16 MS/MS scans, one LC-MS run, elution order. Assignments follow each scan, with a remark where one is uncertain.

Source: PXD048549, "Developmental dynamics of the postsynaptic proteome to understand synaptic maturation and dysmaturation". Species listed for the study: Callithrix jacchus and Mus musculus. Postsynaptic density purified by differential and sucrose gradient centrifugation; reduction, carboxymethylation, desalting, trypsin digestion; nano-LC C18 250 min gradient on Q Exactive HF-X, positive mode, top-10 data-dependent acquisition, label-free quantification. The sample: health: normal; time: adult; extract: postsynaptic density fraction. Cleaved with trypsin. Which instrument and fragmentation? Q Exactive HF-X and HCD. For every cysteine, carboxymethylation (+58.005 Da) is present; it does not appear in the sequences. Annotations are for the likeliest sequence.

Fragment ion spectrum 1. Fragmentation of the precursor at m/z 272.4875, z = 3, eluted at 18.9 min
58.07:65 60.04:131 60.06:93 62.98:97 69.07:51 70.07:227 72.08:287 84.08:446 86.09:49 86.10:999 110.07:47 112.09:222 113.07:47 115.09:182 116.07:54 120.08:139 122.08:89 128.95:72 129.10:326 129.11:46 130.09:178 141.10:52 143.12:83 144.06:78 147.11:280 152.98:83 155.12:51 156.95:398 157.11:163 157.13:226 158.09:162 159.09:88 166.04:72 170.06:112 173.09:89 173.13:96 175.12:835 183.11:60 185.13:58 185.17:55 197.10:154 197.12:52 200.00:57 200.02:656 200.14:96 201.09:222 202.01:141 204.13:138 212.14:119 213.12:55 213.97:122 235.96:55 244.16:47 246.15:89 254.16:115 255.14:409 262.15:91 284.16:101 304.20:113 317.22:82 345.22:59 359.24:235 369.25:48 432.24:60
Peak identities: -
Best hit: no peptide assigned

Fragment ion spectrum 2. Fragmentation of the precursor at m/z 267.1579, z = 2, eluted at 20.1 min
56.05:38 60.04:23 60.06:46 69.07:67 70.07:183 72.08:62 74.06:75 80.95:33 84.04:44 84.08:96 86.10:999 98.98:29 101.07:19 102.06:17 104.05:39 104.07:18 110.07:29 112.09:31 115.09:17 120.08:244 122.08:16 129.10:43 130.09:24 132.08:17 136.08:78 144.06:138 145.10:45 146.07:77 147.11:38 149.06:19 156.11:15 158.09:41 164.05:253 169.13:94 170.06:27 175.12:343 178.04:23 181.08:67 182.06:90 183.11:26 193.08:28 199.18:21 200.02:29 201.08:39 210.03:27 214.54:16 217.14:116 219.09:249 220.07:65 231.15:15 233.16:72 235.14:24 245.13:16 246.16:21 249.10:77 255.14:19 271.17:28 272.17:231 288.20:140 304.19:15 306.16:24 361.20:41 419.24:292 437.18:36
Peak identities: -
Best hit: none found

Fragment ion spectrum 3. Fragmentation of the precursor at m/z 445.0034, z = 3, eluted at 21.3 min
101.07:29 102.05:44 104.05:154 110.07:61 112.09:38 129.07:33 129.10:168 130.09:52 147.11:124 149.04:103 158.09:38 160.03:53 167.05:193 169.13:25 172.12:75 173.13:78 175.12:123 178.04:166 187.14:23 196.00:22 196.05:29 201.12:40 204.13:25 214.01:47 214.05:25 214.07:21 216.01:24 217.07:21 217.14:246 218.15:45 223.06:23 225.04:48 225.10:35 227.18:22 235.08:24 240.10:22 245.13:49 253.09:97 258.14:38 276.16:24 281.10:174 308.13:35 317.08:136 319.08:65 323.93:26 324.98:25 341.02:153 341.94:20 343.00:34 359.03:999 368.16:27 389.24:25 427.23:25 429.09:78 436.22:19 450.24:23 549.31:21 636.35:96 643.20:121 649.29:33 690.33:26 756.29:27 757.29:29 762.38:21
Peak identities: -
Best hit: unidentified

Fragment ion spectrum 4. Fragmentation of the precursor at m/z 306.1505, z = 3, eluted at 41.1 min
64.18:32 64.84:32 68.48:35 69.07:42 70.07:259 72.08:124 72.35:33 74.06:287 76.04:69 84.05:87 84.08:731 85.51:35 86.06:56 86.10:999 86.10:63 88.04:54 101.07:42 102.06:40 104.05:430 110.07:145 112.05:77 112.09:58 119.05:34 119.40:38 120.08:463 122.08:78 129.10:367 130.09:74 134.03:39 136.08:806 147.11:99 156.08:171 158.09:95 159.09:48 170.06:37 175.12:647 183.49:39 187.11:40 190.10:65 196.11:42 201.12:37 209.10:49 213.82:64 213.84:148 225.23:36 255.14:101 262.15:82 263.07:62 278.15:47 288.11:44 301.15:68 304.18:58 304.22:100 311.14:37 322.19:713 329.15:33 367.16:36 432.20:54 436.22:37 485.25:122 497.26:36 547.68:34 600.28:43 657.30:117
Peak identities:
immonium K-NH3 84.08
immonium D 88.04
immonium M 104.05
immonium R-NH3 112.09
immonium F 120.08
immonium Y 136.08
y1-NH3 158.09
y1 175.12
KGD internal 301.15
y2-H2O 304.18
y2 322.19
b4 432.20
y3 485.25
y4 600.28
y5 657.30
Best hit: MKGDYFR (confidence 85%)
Bond coverage: 5 of 6; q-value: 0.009; Residues whose order the peaks leave open: M1-K2

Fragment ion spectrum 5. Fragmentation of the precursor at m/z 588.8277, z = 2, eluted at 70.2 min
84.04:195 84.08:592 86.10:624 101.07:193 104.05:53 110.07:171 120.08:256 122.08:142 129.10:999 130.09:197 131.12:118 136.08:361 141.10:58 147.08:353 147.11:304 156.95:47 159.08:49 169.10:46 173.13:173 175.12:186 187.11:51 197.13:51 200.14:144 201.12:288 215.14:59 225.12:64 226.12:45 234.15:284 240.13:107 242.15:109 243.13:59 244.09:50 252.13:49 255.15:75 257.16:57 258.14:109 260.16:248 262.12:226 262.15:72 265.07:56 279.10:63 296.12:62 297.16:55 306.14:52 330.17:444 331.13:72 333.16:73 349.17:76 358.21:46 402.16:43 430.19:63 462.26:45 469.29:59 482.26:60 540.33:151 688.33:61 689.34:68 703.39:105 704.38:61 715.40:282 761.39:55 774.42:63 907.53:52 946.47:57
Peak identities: -
Best hit: unidentified

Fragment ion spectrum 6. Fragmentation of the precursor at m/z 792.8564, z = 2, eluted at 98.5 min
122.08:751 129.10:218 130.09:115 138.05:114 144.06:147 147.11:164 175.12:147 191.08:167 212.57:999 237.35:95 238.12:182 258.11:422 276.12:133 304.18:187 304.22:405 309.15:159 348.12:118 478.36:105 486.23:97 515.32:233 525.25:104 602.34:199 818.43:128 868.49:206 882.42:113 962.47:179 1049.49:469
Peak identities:
y1-H2O 129.10
y1-NH3 130.09
y1 147.11
b3-H2O 258.11
b3 276.12
SME internal 348.12
y5 515.32
y11²⁺ 525.25
y6 602.34
y8 818.43
y10 962.47
y11 1049.49
Best hit: STSMESGSSESPASLK (confidence 90%)
Bond coverage: 7 of 15; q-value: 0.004; Taxon: Callithrix jacchus; Residues whose order the peaks leave open: S1-S3, M4-E5, G7-S8, S9-E10, P12-L15

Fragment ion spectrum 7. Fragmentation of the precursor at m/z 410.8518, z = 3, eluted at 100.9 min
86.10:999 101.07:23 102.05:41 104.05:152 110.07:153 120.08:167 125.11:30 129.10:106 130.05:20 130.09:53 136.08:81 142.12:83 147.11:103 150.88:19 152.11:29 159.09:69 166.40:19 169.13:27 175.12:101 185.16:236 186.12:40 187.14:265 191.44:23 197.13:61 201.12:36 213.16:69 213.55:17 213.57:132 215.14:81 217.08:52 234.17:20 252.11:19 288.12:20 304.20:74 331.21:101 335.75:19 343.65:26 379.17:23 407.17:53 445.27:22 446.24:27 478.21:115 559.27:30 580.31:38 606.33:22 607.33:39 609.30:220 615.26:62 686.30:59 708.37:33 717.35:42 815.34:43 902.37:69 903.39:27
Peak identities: -
Best hit: not identified

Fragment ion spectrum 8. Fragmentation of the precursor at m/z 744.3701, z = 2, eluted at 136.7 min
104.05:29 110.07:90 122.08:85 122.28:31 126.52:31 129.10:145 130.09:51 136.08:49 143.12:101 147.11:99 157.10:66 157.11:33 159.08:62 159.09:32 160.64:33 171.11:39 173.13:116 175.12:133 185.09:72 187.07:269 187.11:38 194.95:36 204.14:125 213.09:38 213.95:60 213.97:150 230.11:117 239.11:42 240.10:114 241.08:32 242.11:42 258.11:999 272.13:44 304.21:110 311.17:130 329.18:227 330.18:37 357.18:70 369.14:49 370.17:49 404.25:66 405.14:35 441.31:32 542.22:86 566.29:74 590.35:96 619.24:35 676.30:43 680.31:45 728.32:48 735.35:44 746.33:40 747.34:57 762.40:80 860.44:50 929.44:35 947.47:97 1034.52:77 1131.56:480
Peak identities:
y1-H2O 129.10
y1-NH3 130.09
AV-CO internal 143.12
y1 147.11
PS-CO internal 157.10
a2 159.08
AV internal 171.11
PS internal 185.09
b2 187.07
y2-NH3 187.11
y2 204.14
a3 230.11
b3-H2O 240.10
PSG internal 242.11
b3 258.11
a4 329.18
b4 357.18
PSGQ internal 370.17
y4 404.25
PSGQGD internal 542.22
y12²⁺ 566.29
y6 590.35
precursor-H2O²⁺ 735.35
y8 762.40
y10 947.47
y11 1034.52
y12 1131.56
Best hit: ADAVPSGQGDSVSIGK (confidence 99%)
Bond coverage: 10 of 15; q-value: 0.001; Taxon: Callithrix jacchus; Residues whose order the peaks leave open: A1-D2, G7-Q8, G9-D10, S11-V12, S13-I14

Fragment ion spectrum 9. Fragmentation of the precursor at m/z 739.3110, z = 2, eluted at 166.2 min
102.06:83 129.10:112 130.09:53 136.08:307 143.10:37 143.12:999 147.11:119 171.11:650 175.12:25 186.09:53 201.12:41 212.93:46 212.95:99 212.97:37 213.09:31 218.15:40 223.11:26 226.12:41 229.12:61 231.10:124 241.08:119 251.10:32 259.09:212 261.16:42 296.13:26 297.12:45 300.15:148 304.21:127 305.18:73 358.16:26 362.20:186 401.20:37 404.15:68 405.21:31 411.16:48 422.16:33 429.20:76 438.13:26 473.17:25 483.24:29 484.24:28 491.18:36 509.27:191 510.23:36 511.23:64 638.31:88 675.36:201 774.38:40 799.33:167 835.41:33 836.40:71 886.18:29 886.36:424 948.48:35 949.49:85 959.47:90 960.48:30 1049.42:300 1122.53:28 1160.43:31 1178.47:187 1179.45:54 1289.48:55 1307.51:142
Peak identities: -
Best hit: unassigned

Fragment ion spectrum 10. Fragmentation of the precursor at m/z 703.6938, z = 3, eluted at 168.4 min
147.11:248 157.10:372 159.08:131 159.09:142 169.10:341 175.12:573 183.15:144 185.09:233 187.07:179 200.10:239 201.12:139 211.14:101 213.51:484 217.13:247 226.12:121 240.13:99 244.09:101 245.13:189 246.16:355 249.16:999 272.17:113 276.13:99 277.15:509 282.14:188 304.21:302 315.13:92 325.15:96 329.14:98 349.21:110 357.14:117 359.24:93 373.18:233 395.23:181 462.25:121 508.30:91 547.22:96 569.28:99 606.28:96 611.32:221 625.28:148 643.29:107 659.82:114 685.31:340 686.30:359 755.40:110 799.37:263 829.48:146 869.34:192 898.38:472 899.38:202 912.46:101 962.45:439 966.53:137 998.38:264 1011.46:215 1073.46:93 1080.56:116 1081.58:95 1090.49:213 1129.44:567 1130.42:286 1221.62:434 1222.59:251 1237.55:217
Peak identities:
a2 159.08
y1 175.12
b2 187.07
b4-H2O 325.15
y14²⁺ 755.40
y7 829.48
b11-H2O 898.38
y18²⁺ 912.46
y8 966.53
b12-H2O 1011.46
Best hit: ADVGGEAAGTSINHSQVVLQR (confidence 80%)

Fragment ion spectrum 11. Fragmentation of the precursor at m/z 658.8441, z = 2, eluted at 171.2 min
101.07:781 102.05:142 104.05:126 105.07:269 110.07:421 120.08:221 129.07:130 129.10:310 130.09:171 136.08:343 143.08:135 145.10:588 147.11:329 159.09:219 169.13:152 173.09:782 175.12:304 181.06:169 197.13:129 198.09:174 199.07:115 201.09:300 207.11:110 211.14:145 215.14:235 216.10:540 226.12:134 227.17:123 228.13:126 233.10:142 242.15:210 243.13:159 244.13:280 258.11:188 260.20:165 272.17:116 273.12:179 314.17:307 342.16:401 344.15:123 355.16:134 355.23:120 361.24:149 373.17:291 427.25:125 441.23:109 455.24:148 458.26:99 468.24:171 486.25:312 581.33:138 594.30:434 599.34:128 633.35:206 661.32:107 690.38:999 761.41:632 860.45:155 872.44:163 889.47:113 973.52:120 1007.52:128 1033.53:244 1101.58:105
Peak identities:
immonium Q 101.07
immonium E 102.05
y1 175.12
b2-H2O 198.09
b2-NH3 199.07
b2 216.10
b3 344.15
y7 860.45
y8 973.52
y9 1101.58
Best hit: SQQLDSLQEIR (confidence 70%)
Another precursor seems to contribute: TAAELLQSQGSQAGGSQTLK/3 at m/z 659.00, with y1 147.11, b2 173.09, b3 244.13, y2 260.20, y3 361.24, b4 373.17, b5 486.25, b6 599.34, y6 633.35, y7 690.38, y8 761.41, y9 889.47, y11 1033.53

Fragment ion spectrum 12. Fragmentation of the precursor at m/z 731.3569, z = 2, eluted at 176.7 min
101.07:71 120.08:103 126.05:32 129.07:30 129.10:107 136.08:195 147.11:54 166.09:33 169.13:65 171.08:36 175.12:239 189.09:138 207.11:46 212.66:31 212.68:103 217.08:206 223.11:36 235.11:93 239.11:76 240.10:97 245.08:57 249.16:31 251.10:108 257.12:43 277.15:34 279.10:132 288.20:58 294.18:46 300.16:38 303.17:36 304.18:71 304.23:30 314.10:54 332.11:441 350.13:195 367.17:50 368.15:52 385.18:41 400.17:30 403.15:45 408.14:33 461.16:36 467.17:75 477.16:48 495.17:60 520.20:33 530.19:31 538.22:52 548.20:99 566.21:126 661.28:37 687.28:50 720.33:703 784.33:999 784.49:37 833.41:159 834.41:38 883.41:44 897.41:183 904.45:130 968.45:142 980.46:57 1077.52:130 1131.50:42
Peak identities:
a1 101.07
immonium F 120.08
y1-H2O 129.10
y1 147.11
b2-H2O 239.11
b2-NH3 240.10
b2 257.12
y2-NH3 277.15
y2 294.18
b3-H2O 367.17
b3-NH3 368.15
b3 385.18
y7 883.41
y8 980.46
y9 1077.52
Best hit: QQQPPPETFDFK (confidence 90%)
Bond coverage: 6 of 11; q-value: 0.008; Residues whose order the peaks leave open: P6-D10
Another precursor seems to contribute: SEDYALPSYM(ox)DR/2 at m/z 731.81, with y1 175.12, b2 217.08, b3 332.11, b4 495.17, b5 566.21, y6 784.33, y7 897.41, y8 968.45, y9 1131.50

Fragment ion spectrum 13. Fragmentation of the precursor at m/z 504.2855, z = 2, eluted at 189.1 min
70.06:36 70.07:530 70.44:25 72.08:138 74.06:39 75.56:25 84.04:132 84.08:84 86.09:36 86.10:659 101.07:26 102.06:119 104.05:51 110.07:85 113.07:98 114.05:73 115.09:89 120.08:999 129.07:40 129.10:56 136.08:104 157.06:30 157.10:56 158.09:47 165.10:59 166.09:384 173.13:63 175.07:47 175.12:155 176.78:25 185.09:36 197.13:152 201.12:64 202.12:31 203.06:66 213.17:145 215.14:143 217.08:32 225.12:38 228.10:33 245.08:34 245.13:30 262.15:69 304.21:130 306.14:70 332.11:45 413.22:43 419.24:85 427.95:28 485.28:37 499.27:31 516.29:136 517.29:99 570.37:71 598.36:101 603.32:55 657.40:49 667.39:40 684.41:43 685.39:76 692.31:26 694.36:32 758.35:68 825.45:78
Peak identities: -
Best hit: not identified

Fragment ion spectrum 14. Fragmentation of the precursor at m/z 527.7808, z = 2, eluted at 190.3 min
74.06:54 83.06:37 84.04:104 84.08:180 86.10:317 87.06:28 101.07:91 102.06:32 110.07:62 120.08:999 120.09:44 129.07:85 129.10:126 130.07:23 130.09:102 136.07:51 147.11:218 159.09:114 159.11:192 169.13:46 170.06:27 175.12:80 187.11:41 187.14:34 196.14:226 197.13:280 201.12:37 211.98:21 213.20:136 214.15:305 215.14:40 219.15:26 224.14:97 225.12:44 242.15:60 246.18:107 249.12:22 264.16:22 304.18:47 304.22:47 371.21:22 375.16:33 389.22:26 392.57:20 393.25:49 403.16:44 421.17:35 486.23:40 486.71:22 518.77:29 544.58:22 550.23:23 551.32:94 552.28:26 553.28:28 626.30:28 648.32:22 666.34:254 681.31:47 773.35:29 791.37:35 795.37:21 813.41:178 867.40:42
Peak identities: -
Best hit: unidentified

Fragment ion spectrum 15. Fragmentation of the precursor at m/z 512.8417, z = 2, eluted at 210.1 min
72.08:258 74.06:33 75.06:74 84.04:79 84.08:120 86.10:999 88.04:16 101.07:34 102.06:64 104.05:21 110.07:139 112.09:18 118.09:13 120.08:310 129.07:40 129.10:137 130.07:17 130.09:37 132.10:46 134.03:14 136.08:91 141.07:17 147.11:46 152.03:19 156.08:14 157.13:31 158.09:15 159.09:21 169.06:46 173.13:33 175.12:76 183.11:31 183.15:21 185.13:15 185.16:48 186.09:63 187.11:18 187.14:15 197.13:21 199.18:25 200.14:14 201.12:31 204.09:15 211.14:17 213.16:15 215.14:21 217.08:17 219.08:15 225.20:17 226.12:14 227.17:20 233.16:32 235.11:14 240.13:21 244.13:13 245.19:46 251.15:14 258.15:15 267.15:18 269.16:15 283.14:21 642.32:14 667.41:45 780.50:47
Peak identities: -
Best hit: unknown

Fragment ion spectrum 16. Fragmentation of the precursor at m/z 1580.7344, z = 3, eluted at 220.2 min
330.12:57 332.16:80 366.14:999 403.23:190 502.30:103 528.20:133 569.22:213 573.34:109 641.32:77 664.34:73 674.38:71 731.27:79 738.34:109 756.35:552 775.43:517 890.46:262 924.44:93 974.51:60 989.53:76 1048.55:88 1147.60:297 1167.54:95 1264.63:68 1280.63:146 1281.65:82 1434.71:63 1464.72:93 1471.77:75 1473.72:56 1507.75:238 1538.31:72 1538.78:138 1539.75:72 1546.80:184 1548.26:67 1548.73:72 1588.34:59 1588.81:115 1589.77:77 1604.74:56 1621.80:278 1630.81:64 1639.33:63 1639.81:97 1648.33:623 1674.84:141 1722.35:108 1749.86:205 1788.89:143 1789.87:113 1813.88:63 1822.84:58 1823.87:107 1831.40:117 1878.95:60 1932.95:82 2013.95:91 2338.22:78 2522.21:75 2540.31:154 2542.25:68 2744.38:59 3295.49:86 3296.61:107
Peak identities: -
Best hit: unassigned